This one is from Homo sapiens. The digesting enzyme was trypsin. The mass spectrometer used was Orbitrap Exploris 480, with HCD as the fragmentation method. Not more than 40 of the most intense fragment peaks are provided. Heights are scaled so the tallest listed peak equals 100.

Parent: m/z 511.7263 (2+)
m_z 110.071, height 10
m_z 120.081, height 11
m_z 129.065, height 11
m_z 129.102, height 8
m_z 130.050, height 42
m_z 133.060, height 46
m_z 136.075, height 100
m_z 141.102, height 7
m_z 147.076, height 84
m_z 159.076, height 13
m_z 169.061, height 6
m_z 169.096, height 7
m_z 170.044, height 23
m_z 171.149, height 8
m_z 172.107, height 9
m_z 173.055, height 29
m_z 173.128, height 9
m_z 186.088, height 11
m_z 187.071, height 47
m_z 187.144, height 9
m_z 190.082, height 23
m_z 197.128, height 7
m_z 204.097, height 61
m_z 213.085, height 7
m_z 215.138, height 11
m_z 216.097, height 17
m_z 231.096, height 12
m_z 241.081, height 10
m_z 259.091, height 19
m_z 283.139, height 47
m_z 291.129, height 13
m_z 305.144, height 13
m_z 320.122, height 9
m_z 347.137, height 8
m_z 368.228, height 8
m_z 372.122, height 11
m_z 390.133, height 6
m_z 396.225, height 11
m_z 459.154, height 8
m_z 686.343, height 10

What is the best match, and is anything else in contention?
EEMSQLTGQ
Match probability: 0.99

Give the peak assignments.
y1 (147.076), y2 (204.097), y3 (305.144), b2 (259.091), b3 (390.133), y1-18 (129.065), y1-17 (130.050), y2-18 (186.088), y2-17 (187.071), b2-18 (241.081), b3-18 (372.122), b4-18 (459.154), a2 (231.096), int. MSQ (347.137)

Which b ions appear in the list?
b2 and b3.